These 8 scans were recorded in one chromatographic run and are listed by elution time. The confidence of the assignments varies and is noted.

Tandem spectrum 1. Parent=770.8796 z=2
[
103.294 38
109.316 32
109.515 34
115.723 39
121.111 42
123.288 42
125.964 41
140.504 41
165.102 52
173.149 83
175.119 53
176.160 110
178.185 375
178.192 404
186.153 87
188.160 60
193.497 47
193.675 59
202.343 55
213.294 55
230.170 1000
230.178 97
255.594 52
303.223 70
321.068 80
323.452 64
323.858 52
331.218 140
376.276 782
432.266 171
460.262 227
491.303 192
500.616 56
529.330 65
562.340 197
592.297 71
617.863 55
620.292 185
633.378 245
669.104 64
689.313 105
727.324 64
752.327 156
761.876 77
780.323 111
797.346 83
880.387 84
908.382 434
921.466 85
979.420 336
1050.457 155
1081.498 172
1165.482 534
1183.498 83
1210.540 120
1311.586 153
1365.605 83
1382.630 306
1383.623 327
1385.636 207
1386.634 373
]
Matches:
1. [+229.1629]-TEC[+57.0215]C[+57.0215]QAADK[+229.1629] [99%]
Mods: a TMT 6/10/11-plex tag on the N-terminus, carbamidomethylation on C3, carbamidomethylation on C4 and a TMT 6/10/11-plex tag on K9
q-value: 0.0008
Source protein: Albumin (ALB, P02768)
Peak annotations: 230.170 is whole tag | 303.223 is a(1)+ | 321.068 is C[+57.0215]C[+57.0215] internal | 331.218 is b(1)+ | 376.276 is y(1)+ | 432.266 is a(2)+ | 460.262 is b(2)+ | 491.303 is y(2)+ | 562.340 is y(3)+ | 592.297 is a(3)+ | 620.292 is b(3)+ | 633.378 is y(4)+ | 752.327 is a(4)+ | 761.876 is precursor-H2O++ | 780.323 is b(4)+ | 880.387 is a(5)+ | 908.382 is b(5)+ | 921.466 is y(6)+ | 979.420 is b(6)+ | 1050.457 is b(7)+ | 1081.498 is y(7)+ | 1165.482 is b(8)+ | 1210.540 is y(8)+

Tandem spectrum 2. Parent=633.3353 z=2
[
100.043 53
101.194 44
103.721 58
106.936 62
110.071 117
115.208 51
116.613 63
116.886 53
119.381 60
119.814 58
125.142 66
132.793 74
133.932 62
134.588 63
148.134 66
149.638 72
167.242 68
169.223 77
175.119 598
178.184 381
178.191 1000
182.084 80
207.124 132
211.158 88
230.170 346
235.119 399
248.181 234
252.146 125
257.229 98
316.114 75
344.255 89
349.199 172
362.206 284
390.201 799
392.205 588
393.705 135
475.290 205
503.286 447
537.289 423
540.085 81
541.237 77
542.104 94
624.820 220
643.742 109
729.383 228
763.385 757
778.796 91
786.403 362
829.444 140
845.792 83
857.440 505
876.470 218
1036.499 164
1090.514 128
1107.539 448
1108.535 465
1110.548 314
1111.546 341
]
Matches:
1. [+229.1629]-C[+57.0215]LPEGAPHR [99%]
Mods: a TMT 6/10/11-plex tag on the N-terminus and carbamidomethylation on C1
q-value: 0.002
Source protein: Nidogen-2 (NID2, Q14112)
Peak annotations: 110.071 is imm. H | 175.119 is y(1)+ | 207.124 is PH-CO internal | 230.170 is whole tag | 235.119 is PH internal | 362.206 is a(1)+ | 390.201 is b(1)+ | 392.205 is y(3)-NH3+ | 475.290 is a(2)+ | 503.286 is b(2)+ | 537.289 is y(5)+ | 624.820 is precursor-NH3++ | 729.383 is b(4)+ | 763.385 is y(7)+ | 786.403 is b(5)+ | 829.444 is a(6)+ | 857.440 is b(6)+ | 876.470 is y(8)+

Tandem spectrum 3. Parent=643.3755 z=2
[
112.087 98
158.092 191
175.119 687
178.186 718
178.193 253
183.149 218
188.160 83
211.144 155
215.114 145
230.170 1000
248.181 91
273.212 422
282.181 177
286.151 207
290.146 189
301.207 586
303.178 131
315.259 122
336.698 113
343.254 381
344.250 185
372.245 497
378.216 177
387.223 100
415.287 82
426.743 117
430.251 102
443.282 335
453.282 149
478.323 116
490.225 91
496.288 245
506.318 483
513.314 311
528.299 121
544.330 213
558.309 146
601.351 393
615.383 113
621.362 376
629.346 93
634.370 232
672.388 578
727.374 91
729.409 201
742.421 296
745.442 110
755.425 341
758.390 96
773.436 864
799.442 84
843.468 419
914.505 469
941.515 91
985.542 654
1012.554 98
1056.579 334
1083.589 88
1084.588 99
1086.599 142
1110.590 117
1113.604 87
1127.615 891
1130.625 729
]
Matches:
1. [+229.1629]-AAATGATPIAGR [99%]
Mods: a TMT 6/10/11-plex tag on the N-terminus
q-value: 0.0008
Peak annotations: 112.087 is imm. R-NH3 | 158.092 is y(1)-NH3+ | 175.119 is y(1)+ | 183.149 is PI-CO internal | 211.144 is PI internal | 215.114 is y(2)-NH3+ | 230.170 is whole tag | 273.212 is a(1)+ | 282.181 is PIA internal | 286.151 is y(3)-NH3+ | 301.207 is b(1)+ | 303.178 is y(3)+ | 344.250 is a(2)+ | 372.245 is b(2)+ | 415.287 is a(3)+ | 443.282 is b(3)+ | 496.288 is y(5)-NH3+ | 513.314 is y(5)+ | 544.330 is b(4)+ | 601.351 is b(5)+ | 634.370 is precursor-H2O++ | 672.388 is b(6)+ | 742.421 is y(8)+ | 745.442 is a(7)+ | 755.425 is b(7)-H2O+ | 773.436 is b(7)+ | 843.468 is y(9)+ | 914.505 is y(10)+ | 985.542 is y(11)+

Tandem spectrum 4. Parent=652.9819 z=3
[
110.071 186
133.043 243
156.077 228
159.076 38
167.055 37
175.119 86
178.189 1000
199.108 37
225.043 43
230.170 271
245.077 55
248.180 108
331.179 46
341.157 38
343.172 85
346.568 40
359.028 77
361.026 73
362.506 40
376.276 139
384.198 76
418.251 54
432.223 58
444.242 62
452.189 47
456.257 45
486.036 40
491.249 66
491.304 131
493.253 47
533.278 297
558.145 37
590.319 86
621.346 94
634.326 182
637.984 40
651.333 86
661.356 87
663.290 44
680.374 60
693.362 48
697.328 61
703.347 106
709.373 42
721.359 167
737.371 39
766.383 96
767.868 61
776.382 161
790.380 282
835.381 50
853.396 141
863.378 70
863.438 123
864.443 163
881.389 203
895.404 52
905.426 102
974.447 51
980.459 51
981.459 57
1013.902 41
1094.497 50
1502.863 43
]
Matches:
1. [+229.1629]-STDTSC[+57.0215]VNPPTVQNAH [99%]
Mods: a TMT 6/10/11-plex tag on the N-terminus and carbamidomethylation on C6
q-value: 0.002
Source protein: Complement factor H-related protein 1 (CFHR1, Q03591)
Peak annotations: 110.071 is imm. H | 133.043 is imm. C(cam) | 156.077 is y(1)+ | 230.170 is whole tag | 341.157 is y(3)+ | 418.251 is b(2)+ | 432.223 is y(8)++ | 452.189 is y(4)-NH3+ | 533.278 is b(3)+ | 634.326 is b(4)+ | 693.362 is a(5)+ | 703.347 is b(5)-H2O+ | 721.359 is b(5)+ | 766.383 is y(7)+ | 853.396 is a(6)+ | 863.378 is b(6)-H2O+ | 863.438 is y(8)+ | 881.389 is b(6)+ | 980.459 is b(7)+ | 981.459 is b(7)+ M+1 | 1094.497 is b(8)+

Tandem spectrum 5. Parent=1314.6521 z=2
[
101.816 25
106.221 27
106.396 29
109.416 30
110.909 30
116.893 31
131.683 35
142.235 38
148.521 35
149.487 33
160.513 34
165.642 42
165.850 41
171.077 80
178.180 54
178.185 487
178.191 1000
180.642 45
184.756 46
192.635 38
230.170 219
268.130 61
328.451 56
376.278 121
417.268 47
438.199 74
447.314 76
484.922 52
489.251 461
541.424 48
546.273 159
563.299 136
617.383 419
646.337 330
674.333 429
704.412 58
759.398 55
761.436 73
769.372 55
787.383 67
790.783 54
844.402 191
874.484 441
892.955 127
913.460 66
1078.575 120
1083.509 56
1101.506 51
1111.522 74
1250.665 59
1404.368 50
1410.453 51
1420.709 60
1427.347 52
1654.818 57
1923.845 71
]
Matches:
1. [+229.1629]-GSDGQP[+15.9949]GPP[+15.9949]GPP[+15.9949]GTAGFP[+15.9949]GSP[+15.9949]GAK[+229.1629] [65%]
2. [+229.1629]-GSDGQP[+15.9949]GP[+15.9949]PGPP[+15.9949]GTAGFP[+15.9949]GSP[+15.9949]GAK[+229.1629] [5%]
3. something unlisted [30%]
Too few site-determining ions to place the modification firmly.
Peak annotations (first sequence): 171.077 is P[+15.9949]G internal | 230.170 is whole tag | 268.130 is P[+15.9949]GP internal | 376.278 is y(1)+ | 438.199 is P[+15.9949]GPP[+15.9949]G internal | 447.314 is y(2)+ | 489.251 is b(3)+ | 546.273 is b(4)+ | 617.383 is y(4)+ | 646.337 is a(5)+ | 674.333 is b(5)+ | 704.412 is y(5)+ | 759.398 is y(14)++ | 761.436 is y(6)+ | 769.372 is b(6)-H2O+ | 787.383 is b(6)+ | 844.402 is b(7)+ | 874.484 is y(7)+ | 892.955 is y(17)++ | 1078.575 is y(9)+ | 1111.522 is b(10)+ | 1250.665 is y(11)+

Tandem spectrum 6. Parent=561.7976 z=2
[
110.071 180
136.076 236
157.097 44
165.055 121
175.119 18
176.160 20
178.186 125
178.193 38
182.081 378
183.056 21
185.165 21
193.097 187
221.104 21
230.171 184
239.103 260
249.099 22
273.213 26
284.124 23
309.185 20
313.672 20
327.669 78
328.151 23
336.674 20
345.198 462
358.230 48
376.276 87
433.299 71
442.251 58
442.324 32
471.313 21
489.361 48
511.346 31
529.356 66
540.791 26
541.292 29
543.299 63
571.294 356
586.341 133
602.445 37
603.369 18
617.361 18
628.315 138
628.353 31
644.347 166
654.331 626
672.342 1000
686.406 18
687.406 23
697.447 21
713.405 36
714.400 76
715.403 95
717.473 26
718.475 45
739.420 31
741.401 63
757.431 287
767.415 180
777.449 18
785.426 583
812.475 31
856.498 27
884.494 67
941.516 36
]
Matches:
1. [+229.1629]-DPETLVGY [99%]
Mods: a TMT 6/10/11-plex tag on the N-terminus
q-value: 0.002
Source protein: Fatty acid synthase (FASN, P49327)
Peak annotations: 136.076 is imm. Y | 157.097 is VG internal | 182.081 is y(1)+ | 230.171 is whole tag | 239.103 is y(2)+ | 328.151 is PET internal | 345.198 is b(1)+ | 442.251 is b(2)+ | 543.299 is a(3)+ | 571.294 is b(3)+ | 644.347 is a(4)+ | 654.331 is b(4)-H2O+ | 672.342 is b(4)+ | 757.431 is a(5)+ | 767.415 is b(5)-H2O+ | 785.426 is b(5)+ | 856.498 is a(6)+ | 884.494 is b(6)+ | 941.516 is b(7)+

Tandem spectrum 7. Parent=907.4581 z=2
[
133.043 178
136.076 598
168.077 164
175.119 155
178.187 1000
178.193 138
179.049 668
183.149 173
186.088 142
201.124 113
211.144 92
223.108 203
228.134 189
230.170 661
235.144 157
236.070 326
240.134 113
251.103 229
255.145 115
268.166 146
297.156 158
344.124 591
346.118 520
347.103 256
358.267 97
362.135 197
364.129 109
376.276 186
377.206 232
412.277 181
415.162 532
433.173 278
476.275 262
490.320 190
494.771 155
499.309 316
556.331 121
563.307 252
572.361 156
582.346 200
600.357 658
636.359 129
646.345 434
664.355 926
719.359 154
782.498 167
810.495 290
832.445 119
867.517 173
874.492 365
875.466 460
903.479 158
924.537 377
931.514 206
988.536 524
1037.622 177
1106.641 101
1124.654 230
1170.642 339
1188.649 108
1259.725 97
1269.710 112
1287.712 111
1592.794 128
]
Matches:
1. [+229.1629]-M[+15.9949]VSTPIGGLSYVQGC[+57.0215] [95%]
Mods: a TMT 6/10/11-plex tag on the N-terminus, oxidation on M1 and carbamidomethylation on C15
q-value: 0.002
Source protein: Medium-chain acyl-CoA ligase ACSF2, mitochondrial (ACSF2, Q96CM8)
Peak annotations: 133.043 is imm. C(cam) | 136.076 is imm. Y | 179.049 is y(1)+ | 228.134 is IGG internal | 230.170 is whole tag | 236.070 is y(2)+ | 268.166 is PIG internal | 346.118 is y(3)-H2O+ | 347.103 is y(3)-NH3+ | 364.129 is y(3)+ | 377.206 is b(1)+ | 412.277 is b(2)-CH4SO+ | 476.275 is b(2)+ | 499.309 is b(3)-CH4SO+ | 563.307 is b(3)+ | 600.357 is b(4)-CH4SO+ | 636.359 is a(4)+ | 646.345 is b(4)-H2O+ | 664.355 is b(4)+ | 810.495 is b(6)-CH4SO+ | 867.517 is b(7)-CH4SO+ | 874.492 is b(6)+ | 924.537 is b(8)-CH4SO+ | 931.514 is b(7)+ | 988.536 is b(8)+ | 1037.622 is b(9)-CH4SO+ | 1124.654 is b(10)-CH4SO+ | 1170.642 is b(10)-H2O+ | 1188.649 is b(10)+ | 1287.712 is b(11)-CH4SO+

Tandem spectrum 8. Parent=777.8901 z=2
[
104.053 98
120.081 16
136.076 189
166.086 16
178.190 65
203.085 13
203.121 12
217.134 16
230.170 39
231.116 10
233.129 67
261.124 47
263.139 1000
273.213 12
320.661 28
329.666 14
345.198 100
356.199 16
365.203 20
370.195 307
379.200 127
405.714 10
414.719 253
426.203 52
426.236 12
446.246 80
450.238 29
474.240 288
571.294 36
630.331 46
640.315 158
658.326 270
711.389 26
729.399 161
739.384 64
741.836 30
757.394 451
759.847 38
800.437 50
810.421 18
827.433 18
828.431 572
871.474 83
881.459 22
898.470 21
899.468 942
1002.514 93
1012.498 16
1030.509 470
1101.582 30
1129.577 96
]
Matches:
1. [+229.1629]-DEPSVAAMVYPF [99%]
Mods: a TMT 6/10/11-plex tag on the N-terminus
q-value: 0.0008
Source protein: ATP-citrate synthase (ACLY, P53396)
Peak annotations: 104.053 is imm. M | 120.081 is imm. F | 136.076 is imm. Y | 166.086 is y(1)+ | 203.085 is AM internal | 203.121 is MV-CO internal | 230.170 is whole tag | 231.116 is MV internal | 233.129 is YP-CO internal | 261.124 is YP internal | 263.139 is y(2)+ | 345.198 is b(1)+ | 426.203 is y(3)+ | 426.236 is PSVAA internal | 446.246 is a(2)+ | 474.240 is b(2)+ | 571.294 is b(3)+ | 630.331 is a(4)+ | 640.315 is b(4)-H2O+ | 658.326 is b(4)+ | 729.399 is a(5)+ | 739.384 is b(5)-H2O+ | 757.394 is b(5)+ | 800.437 is a(6)+ | 810.421 is b(6)-H2O+ | 828.431 is b(6)+ | 871.474 is a(7)+ | 881.459 is b(7)-H2O+ | 899.468 is b(7)+ | 1002.514 is a(8)+ | 1012.498 is b(8)-H2O+ | 1030.509 is b(8)+ | 1101.582 is a(9)+ | 1129.577 is b(9)+

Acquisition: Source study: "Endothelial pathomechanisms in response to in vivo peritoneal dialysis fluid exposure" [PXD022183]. Material from Homo sapiens was analysed. Proteins were proteolysed with trypsin. Spectra from Q Exactive, fragmentation method HCD.